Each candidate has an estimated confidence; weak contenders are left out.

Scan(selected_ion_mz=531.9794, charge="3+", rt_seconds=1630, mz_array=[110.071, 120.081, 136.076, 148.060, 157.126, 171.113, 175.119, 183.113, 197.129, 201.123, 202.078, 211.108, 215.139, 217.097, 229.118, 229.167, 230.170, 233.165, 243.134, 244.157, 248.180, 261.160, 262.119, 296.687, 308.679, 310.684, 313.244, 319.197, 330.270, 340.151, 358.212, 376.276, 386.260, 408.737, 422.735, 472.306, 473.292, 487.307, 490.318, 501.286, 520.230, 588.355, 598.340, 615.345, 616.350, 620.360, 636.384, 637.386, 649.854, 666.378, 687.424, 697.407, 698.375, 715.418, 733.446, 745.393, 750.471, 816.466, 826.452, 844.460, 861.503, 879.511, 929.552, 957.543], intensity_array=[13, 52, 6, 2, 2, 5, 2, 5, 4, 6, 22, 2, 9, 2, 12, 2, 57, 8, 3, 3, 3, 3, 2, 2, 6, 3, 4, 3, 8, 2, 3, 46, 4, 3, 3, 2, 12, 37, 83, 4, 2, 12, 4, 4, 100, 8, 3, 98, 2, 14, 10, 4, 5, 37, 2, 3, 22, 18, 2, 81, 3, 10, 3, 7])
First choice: K(+229.16)EEVEIFNK(+229.16) (highly likely); else (+229.16)-KEEVEIFNK(+229.16) (less likely)
Modified residues: a TMT 6/10/11-plex tag on K1 and a TMT 6/10/11-plex tag on K9; Elemental formula: C67[13C]8H122N14[15N]2O21; Precursor error: -1.0 ppm; Share of listed intensity explained: 87%; Backbone bonds with an ion: 7 of 8; Observed mass: 1592.916 Da
Ion assignments (best match): 120.081 is F immonium; 201.123 is int EV-28; 211.108 is int EV-18; 215.139 is int EI-28; 229.118 is int EV; 230.170 is tag ion; 233.165 is int IF-28; 243.134 is int EI; 244.157 is b2^2; 261.160 is int IF; 262.119 is int FN; 308.679 is b3^2; 310.684 is y3-17^2; 319.197 is y3^2; 330.270 is a1; 358.212 is b4^2; 376.276 is y1; 422.735 is b5^2; 472.306 is y2-18; 473.292 is y2-17; 487.307 is b2; 490.318 is y2; 588.355 is a3; 598.340 is b3-18; 616.350 is b3; 620.360 is y3-17; 637.386 is y3; 687.424 is a4; 697.407 is b4-18; 715.418 is b4; 733.446 is y4-17; 750.471 is y4; 816.466 is a5; 826.452 is b5-18; 844.460 is b5; 861.503 is y5-18; 879.511 is y5; 929.552 is a6; 957.543 is b6

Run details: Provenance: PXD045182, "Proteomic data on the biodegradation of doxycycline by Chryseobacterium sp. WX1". Organism of origin: Chryseobacterium sp. P567. Experimental condition: strain: WX1; material: cells; time: 24 h; medium: doxycycline degradation medium. For digestion, trypsin was used. Measured on Orbitrap Exploris 480 (HCD).